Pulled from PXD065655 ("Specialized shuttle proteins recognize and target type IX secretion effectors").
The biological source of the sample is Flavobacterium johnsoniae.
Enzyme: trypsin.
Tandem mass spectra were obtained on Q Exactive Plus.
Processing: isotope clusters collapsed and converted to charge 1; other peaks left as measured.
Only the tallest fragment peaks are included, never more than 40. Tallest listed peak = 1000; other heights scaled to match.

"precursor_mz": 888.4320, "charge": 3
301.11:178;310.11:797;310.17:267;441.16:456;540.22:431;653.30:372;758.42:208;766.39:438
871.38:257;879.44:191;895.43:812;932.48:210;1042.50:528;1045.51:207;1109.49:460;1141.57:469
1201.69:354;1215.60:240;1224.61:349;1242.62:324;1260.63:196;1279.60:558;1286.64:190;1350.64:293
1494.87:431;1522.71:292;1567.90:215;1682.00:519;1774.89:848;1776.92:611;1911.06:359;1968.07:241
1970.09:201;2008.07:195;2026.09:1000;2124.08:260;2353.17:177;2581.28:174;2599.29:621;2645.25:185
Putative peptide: (+57.02)-DHMVLLEFVTAAGITHGM(+15.99)DELYK (unlikely, 35%); or DH(+57.02)MVLLEFVTAAGITHGM(+15.99)DELYK (unlikely, 20%); or D(+57.02)HMVLLEFVTAAGITHGM(+15.99)DELYK (unlikely, 15%)
Positional isomers that this scan does not fully resolve.
Observed mass: 2662.274 Da
Labelled peaks, taking the likeliest candidate: 310.17 [y2]; 871.38 [y7]; 1109.49 [y9]; 1279.60 [y11]; 1350.64 [y12]; 1522.71 [y14]; 2124.08 [y19]; 310.11 [b2]; 441.16 [b3]; 540.22 [b4]; 653.30 [b5]; 766.39 [b6]; 895.43 [b7]; 1042.50 [b8]; 1141.57 [b9]; 1242.62 [b10]; 1215.60 [y11-64]; 1286.64 [y12-64]; 1224.61 [b10-18]; 1774.89 [b16-18]